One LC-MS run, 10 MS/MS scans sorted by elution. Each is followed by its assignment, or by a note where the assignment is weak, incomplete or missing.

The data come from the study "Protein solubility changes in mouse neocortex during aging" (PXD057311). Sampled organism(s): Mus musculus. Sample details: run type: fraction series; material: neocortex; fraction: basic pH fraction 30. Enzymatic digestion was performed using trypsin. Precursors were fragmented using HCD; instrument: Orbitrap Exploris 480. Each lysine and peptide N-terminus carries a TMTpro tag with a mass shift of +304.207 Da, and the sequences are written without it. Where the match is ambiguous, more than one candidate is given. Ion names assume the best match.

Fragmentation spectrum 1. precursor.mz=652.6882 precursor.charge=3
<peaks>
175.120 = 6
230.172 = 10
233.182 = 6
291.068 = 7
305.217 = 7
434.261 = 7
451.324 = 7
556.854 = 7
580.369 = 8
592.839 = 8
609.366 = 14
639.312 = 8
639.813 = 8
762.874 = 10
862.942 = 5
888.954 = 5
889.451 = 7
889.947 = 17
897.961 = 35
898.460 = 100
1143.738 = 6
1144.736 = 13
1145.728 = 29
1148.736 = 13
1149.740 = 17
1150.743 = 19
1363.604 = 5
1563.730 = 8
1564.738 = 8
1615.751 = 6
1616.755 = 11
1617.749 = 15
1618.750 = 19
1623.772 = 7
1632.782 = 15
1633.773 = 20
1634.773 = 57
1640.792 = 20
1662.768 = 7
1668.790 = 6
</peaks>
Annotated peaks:
451.32,y1 +K
580.37,y2 +E
434.26,b1 +E
639.31,b9++
305.22,tag ion
639.81,b9++ isotope
Candidates:
- ENSGANERDVEK, probability 90%
Molecular formula: C68[13C]14H136N20[15N]4O30
Theoretical neutral mass: 1955.0205 Da
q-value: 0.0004
Protein match: Protein FAM81A (Fam81a, Q3UXZ6)

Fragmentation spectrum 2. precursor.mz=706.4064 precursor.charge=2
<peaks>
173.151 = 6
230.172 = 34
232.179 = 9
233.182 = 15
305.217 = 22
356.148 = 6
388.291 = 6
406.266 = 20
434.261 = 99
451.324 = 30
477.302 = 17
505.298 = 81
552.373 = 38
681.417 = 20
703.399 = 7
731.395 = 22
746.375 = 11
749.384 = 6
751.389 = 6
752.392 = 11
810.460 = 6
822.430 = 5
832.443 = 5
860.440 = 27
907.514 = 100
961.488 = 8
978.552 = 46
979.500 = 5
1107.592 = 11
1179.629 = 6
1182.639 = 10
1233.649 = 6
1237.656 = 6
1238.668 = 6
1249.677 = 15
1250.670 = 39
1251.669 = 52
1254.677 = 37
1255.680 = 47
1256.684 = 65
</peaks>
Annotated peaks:
451.32,y1 +K
552.37,y2 +T
681.42,y3 +E
810.46,y4 +E
907.51,y5 +P
978.55,y6 +A
434.26,b1 +E
505.30,b2 +A
731.40,b4 +PE
860.44,b5 +E
961.49,b6 +T
406.27,a1
477.30,a2
703.40,a4
832.44,a5
356.15,internal-PEE
305.22,tag ion
Candidates:
- EAPEETK, probability 99%
Molecular formula: C49[13C]14H104N10[15N]4O21
Theoretical neutral mass: 1410.7852 Da
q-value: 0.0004

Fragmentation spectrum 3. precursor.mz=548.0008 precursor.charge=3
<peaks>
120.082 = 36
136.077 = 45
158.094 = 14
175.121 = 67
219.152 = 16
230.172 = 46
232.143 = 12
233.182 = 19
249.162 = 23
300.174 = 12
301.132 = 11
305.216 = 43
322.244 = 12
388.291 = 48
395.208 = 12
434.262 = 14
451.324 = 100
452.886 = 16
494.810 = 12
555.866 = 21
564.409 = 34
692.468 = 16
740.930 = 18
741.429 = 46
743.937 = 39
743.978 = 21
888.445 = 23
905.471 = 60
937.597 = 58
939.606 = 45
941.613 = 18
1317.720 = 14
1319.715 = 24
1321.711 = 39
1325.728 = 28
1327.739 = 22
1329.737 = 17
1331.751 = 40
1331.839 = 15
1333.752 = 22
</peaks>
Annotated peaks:
175.12,y1 +R
232.14,y2 +G
395.21,y3 +Y
905.47,y7
555.87,b4++
158.09,y1-NH3
888.45,y7-NH3
136.08,Y immonium
305.22,tag ion
Candidates:
- KPLYHYGR, probability 99%
Molecular formula: C65[13C]14H122N16[15N]4O17
Theoretical neutral mass: 1640.9648 Da
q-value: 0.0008
Protein match: Misshapen-like kinase 1 (Mink1, Q9JM52)

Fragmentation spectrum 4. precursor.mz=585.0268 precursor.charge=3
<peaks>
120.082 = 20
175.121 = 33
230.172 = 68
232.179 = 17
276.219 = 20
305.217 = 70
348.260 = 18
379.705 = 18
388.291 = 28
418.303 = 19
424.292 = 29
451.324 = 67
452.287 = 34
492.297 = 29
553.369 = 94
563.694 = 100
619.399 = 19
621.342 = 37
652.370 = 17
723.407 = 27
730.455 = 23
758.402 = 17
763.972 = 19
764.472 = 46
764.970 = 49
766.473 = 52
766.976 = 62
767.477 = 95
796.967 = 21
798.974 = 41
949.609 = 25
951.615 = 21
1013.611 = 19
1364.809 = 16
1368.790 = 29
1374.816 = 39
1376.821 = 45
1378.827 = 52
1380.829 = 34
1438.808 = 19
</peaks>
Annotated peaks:
451.32,y1 +K
452.29,b1 +F
652.37,b3 +AE
723.41,b4 +A
1013.61,y3-NH3
424.29,a1
120.08,F immonium
305.22,tag ion
Candidates:
- FAEAM(ox)KK, probability 90%
Molecular formula: C61[13C]21H136N12[15N]6O20S
Theoretical neutral mass: 1752.0426 Da
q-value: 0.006
Protein match: Succinate-semialdehyde dehydrogenase, mitochondrial (Aldh5a1, Q8BWF0)

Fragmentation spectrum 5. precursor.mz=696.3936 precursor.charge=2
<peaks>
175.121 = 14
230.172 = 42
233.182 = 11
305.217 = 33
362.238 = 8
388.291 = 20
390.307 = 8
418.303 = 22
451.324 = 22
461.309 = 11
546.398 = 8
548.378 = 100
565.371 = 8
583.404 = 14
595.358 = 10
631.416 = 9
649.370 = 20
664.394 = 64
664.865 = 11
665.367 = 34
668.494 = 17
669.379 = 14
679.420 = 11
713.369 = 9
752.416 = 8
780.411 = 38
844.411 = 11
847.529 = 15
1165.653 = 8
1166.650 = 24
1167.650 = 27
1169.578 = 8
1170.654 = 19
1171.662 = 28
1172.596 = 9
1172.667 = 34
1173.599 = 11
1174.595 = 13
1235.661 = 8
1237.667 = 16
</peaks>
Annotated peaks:
451.32,y1 +K
548.38,y2 +P
679.42,y3 +M
362.24,b1 +G
713.37,b4 +MGY
844.41,b5 +M
305.22,tag ion
Candidates:
- GMGYMPK, probability 35%
- GM(ox)GFMPK, probability 25%
More than one peptide fits the precursor and some of the fragments.

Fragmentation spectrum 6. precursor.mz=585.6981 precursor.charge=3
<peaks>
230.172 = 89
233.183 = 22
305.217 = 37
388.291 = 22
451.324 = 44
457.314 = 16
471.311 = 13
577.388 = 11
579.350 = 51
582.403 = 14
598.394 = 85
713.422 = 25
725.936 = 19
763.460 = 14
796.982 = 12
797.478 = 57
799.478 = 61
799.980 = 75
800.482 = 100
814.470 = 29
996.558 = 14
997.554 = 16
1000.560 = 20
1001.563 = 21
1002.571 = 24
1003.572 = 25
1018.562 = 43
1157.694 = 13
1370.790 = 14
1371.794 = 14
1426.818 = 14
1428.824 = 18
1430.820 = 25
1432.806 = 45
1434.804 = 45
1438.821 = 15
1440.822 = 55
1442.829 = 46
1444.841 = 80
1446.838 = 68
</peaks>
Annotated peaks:
451.32,y1 +K
598.39,y2 +F
713.42,y3 +D
814.47,y4 +T
1018.56,y6 +GF
471.31,b3++ +KGF
1157.69,b5 +TD
579.35,b5++
1000.56,y6-H2O
305.22,tag ion
1001.56,y6-H2O isotope
1002.57,y6-H2O 2nd isotope
1003.57,y6-H2O 3rd isotope
Candidates:
- KGFTDFK, probability 99%
Molecular formula: C64[13C]21H134N12[15N]6O20
Theoretical neutral mass: 1754.0548 Da
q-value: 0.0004
Protein match: Beta-hexosaminidase subunit alpha (Hexa, P29416)

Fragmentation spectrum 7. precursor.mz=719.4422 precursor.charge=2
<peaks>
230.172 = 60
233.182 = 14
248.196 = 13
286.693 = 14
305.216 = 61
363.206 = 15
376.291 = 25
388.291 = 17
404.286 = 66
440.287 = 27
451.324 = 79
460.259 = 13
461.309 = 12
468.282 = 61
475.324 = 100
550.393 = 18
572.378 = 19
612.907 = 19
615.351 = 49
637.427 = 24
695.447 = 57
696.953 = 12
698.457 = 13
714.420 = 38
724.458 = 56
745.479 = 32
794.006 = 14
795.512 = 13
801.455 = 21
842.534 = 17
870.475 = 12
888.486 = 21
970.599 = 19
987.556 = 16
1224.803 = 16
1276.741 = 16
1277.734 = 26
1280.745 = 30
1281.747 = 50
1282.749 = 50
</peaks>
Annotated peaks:
451.32,y1 +K
550.39,y2 +V
637.43,y3 +S
724.46,y4 +S
970.60,y6 +FV
468.28,b1 +Y
615.35,b2 +F
714.42,b3 +V
801.46,b4 +S
888.49,b5 +S
987.56,b6 +V
870.48,b5-H2O
440.29,a1
305.22,tag ion
Candidates:
- YFVSSVK, probability 99%
Molecular formula: C56[13C]14H110N10[15N]4O17
Theoretical neutral mass: 1436.8524 Da
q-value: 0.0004
Protein match: Mannose-binding protein C (Mbl2, P41317)

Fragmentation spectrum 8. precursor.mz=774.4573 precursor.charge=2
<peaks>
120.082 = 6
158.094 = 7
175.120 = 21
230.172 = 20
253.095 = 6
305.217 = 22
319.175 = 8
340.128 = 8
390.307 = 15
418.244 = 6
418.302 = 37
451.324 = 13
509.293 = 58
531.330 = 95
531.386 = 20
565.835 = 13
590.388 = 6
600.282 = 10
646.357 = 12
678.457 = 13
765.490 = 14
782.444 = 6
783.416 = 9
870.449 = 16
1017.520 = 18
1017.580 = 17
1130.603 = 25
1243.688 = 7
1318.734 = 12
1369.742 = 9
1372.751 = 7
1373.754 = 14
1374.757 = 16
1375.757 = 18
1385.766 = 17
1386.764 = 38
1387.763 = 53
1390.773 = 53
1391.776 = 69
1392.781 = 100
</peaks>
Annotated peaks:
175.12,y1 +R
319.18,y3 +SG
418.24,y4 +V
531.33,y5 +L
646.36,y6 +D
783.42,y7 +H
870.45,y8 +S
1017.52,y9 +F
1130.60,y10 +L
418.30,b1 +L
531.39,b2 +L
678.46,b3 +F
765.49,b4 +S
1017.58,b6 +HD
509.29,b6++
565.84,b7++ +L
158.09,y1-NH3
390.31,a1
253.10,internal-HD
340.13,internal-SHD
120.08,F immonium
305.22,tag ion
Candidates:
- LLFSHDLVSGR, probability 99%
Molecular formula: C64[13C]7H115N17[15N]2O19
Theoretical neutral mass: 1546.8792 Da
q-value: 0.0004
Protein match: (E3-independent) E2 ubiquitin-conjugating enzyme UBE2O (Ube2o, Q6ZPJ3)

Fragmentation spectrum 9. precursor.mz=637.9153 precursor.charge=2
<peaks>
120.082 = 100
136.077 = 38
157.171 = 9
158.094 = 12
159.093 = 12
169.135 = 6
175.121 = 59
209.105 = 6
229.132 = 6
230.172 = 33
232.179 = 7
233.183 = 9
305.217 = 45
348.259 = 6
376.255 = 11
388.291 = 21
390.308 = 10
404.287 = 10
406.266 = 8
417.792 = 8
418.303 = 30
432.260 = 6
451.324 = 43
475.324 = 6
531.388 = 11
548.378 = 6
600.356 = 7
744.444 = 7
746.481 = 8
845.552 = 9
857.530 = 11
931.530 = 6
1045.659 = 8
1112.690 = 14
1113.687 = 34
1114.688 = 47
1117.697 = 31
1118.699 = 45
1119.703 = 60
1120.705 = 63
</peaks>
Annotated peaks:
175.12,y1 +R
744.44,y7
857.53,y8 +I
418.30,b1 +L
531.39,b2 +I
746.48,b4 +QS
845.55,b5 +V
158.09,y1-NH3
229.13,y2-NH3
390.31,a1
305.22,tag ion
Candidates:
- LIQSVIAAR, probability 99%
Molecular formula: C51[13C]7H104N14[15N]2O15
Theoretical neutral mass: 1273.8043 Da
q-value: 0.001
Protein match: NAD(+) hydrolase SARM1 (Sarm1, Q6PDS3)

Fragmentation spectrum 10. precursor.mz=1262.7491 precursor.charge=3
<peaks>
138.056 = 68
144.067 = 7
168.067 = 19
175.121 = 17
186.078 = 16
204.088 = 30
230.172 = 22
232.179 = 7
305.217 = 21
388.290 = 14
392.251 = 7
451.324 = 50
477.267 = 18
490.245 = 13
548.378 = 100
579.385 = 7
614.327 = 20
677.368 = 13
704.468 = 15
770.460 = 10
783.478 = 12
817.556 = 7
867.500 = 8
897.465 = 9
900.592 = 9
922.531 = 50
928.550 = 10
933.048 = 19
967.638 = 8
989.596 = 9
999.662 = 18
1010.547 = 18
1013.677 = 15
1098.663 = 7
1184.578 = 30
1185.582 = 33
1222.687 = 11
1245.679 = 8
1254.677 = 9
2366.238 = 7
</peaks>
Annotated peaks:
451.32,y1 +K
548.38,y2 +P
704.47,y4 +GV
817.56,y5 +L
1013.68,y7 +PV
477.27,b2 +GD
614.33,b3 +H
897.47,b5 +PW
1010.55,b6 +I
770.46,b8++ +PK
1222.69,b17-NH3++
967.64,internal-PKPVQI
305.22,tag ion
Candidates:
- GDHPWIPKPVQIPATSQPSQPVLGVPK, probability 90%
Molecular formula: C157[13C]21H284N38[15N]6O45
Theoretical neutral mass: 3785.1814 Da
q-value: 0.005
Protein match: Microtubule-associated protein 6 (Map6, Q7TSJ2)